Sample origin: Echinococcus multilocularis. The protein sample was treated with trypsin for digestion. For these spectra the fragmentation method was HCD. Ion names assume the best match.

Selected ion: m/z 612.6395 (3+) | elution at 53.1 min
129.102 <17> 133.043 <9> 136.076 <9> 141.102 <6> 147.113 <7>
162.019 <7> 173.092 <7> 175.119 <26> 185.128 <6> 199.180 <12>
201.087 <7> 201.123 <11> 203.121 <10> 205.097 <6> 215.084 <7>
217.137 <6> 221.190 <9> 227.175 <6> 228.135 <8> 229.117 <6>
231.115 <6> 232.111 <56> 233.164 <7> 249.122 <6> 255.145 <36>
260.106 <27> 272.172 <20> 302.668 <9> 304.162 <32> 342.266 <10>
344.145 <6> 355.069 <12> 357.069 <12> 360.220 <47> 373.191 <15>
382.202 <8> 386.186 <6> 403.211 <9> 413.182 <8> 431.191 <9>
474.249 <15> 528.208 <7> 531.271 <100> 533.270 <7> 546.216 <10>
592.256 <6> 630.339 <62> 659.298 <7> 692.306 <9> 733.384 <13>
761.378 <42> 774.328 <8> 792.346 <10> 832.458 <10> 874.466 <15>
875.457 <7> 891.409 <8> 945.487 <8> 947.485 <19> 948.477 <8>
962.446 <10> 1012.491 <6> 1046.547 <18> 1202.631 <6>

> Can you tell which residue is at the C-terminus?
Arginine, i.e. R.

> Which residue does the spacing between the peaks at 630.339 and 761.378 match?
The residue mass of methionine (M) is 131.040, which matches the gap of 131.039.

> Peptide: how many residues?
Residue count: 17.

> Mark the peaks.
175.119  y1 +R
272.172  y2 +P
403.211  y3 +M
474.249  y4 +A
531.271  y5 +G
630.339  y6 +V
761.378  y7 +M
874.466  y8 +L
201.087  b2 +EA
792.346  b7
891.409  b8 +V
962.446  b9 +A
255.145  y2-NH3
386.186  y3-NH3
229.117  y4-NH3 2+
431.191  b4-H2O
546.216  b5-H2O
659.298  b6-H2O
774.328  b7-H2O
173.092  a2
185.128  internal AL
203.121  internal MV-CO
228.135  internal VGA
231.115  internal MV
249.122  internal FT
260.106  internal GAM
344.145  internal DID

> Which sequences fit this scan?
EAFTDIDVALMVGAMPR (very high, 99%)

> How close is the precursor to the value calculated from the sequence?
Using the theoretical m/z of 612.6392, one obtains an error of +0.5 ppm.

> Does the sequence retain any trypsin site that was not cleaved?
No missed cleavages.

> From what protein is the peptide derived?
Malate dehydrogenase, cytoplasmic (EmuJ_000417100, A0A068Y451), residues 76 to 92.

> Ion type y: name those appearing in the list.
y1, y2, y3, y4, y5, y6, y7 and y8.